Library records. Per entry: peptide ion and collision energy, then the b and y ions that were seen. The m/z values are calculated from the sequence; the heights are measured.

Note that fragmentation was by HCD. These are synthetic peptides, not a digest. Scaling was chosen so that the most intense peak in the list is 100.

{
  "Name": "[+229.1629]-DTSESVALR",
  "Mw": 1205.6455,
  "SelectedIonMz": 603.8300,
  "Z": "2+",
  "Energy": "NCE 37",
  "masses": [175.12,288.20,345.20,359.24,446.24,458.31,533.28,545.34,662.32,674.38,749.35,761.42,848.42,862.46,919.46,1032.54],
  "heights": [100,5,36,5,9,4,9,25,35,5,74,12,46,69,63,26],
  "ann": ["y1","y2","b1","y3","b2","y4","b3","y5","b4","y6","b5","y7","b6","y8","b7","b8"]
}

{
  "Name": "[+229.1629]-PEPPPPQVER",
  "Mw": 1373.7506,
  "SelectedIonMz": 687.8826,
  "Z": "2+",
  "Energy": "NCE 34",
  "masses": [175.12,304.16,327.22,411.73,456.27,460.25,553.32,628.34,650.37,725.39,822.45,919.50,972.54,1048.54,1071.60,1200.65],
  "heights": [25,2,1,1,100,4,11,2,3,4,8,72,4,2,2,6],
  "ann": ["y1","y2","b1","y7^2","b2","y8^2","b3","y5","b4","y6","y7","y8","b7","y9","b8","b9"]
}

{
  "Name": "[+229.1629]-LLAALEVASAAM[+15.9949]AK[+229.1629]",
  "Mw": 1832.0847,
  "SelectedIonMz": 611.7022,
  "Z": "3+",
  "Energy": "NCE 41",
  "masses": [297.68,333.20,343.25,376.28,447.31,456.34,527.38,594.35,598.41,665.39,711.50,736.42,823.45,840.54,894.49,939.61,1010.64],
  "heights": [4,2,10,32,43,12,25,13,75,12,53,4,5,100,2,8,3],
  "ann": ["y3^2","y4^2","b1","y1","y2","b2","b3","y3","b4","y4","b5","y5","y6","b6","y7","b7","b8"]
}

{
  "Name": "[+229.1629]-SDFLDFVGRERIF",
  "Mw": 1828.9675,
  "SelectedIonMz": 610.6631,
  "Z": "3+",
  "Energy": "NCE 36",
  "masses": [166.09,279.17,317.20,389.22,432.23,435.27,438.76,512.29,564.31,569.80,579.30,626.35,633.84,692.38,698.36,699.88,757.39,807.41,876.51,954.48],
  "heights": [8,2,2,1,23,5,19,100,5,2,24,4,2,7,3,16,3,71,1,10],
  "ann": ["y1","y2","b1","y6^2","b2","y3","y7^2","y8^2","y4","y9^2","b3","y10^2","b9^2","b4","b10^2","y11^2","y12^2","b5","y7","b6"]
}

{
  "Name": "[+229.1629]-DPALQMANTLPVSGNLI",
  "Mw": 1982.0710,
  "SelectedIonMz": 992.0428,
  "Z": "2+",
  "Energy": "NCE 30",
  "masses": [345.20,503.28,513.29,626.37,699.40,754.43,812.49,885.47,956.51,1070.55,1171.60,1284.68,1480.80],
  "heights": [20,11,6,18,85,23,6,19,25,18,40,100,19],
  "ann": ["b1","y5","b3","b4","y7","b5","y8","b6","b7","b8","b9","b10","b12"]
}

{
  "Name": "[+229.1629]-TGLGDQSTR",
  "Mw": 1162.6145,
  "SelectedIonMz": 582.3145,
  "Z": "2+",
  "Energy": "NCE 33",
  "masses": [175.12,276.17,331.22,363.20,388.24,491.26,501.32,558.34,606.28,663.31,673.37,776.39,801.43,833.41,888.46,989.51],
  "heights": [23,4,12,2,5,100,11,6,2,8,87,3,12,16,7,8],
  "ann": ["y1","y2","b1","y3","b2","y4","b3","b4","y5","y6","b5","y7","b6","y8","b7","b8"]
}

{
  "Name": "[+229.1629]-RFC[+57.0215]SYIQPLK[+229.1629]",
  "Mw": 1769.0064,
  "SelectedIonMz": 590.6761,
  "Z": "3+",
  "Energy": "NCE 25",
  "masses": [245.18,293.71,357.74,376.28,390.70,472.24,489.36,528.78,586.41,592.81,641.33,697.88,714.47,827.56,943.47,990.62,1056.55,1184.61],
  "heights": [1,22,2,16,2,11,8,25,84,100,3,3,10,2,6,1,11,11],
  "ann": ["y2^2","y3^2","y4^2","y1","b4^2","b5^2","y2","b6^2","y3","b7^2","b8^2","b9^2","y4","y5","b5","y6","b6","b7"]
}

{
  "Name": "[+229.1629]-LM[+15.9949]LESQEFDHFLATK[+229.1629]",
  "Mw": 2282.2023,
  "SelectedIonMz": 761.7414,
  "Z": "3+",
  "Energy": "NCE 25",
  "masses": [343.25,376.28,473.29,477.32,490.29,530.80,548.36,603.37,604.34,661.44,668.86,732.42,738.36,776.40,808.51,811.89,819.45,840.93,868.43,903.95,945.57,947.51,954.47,970.98,1060.60,1076.55,1207.67,1223.62,1338.64],
  "heights": [6,20,44,43,2,8,74,2,12,100,3,11,88,8,54,80,3,2,51,26,4,4,5,3,5,8,1,4,21],
  "ann": ["b1","y1","y6^2","y2","b2","y7^2","y3","b3","y8^2","y4","y9^2","b4","b10^2","y11^2","y5","b11^2","b5","y12^2","b12^2","b13^2","y6","b6","b14^2","y14^2","y7","b7","y8","b8","b9"]
}

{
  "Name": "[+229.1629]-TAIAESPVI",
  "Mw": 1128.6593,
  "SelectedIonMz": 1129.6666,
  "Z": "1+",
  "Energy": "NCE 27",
  "masses": [328.22,331.22,402.26,415.26,515.34,586.38,715.42,728.42,799.46,802.45,899.50,998.57],
  "heights": [4,6,15,2,35,25,63,1,1,100,3,29],
  "ann": ["y3","b1","b2","y4","b3","b4","b5","y7","y8","b6","b7","b8"]
}

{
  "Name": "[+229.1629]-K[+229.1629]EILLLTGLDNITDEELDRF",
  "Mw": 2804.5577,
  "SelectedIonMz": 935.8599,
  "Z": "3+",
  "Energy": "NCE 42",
  "masses": [294.22,322.19,358.74,415.28,437.21,471.82,528.37,550.30,584.91,587.43,635.43,663.94,679.34,716.47,778.00,808.38,829.55,835.02,923.41,942.64,1024.46,1055.72,1137.54,1168.81,1251.59,1366.61,1479.70,1536.72,1637.77],
  "heights": [3,35,82,77,3,100,67,9,20,7,5,4,8,18,4,21,16,1,5,17,9,10,3,3,6,3,1,2,1],
  "ann": ["b1^2","y2","b2^2","b3^2","y3","b4^2","b5^2","y4","b6^2","b1","b7^2","b8^2","y5","b2","b10^2","y6","b3","b11^2","y7","b4","y8","b5","y9","b6","y10","y11","y12","y13","y14"]
}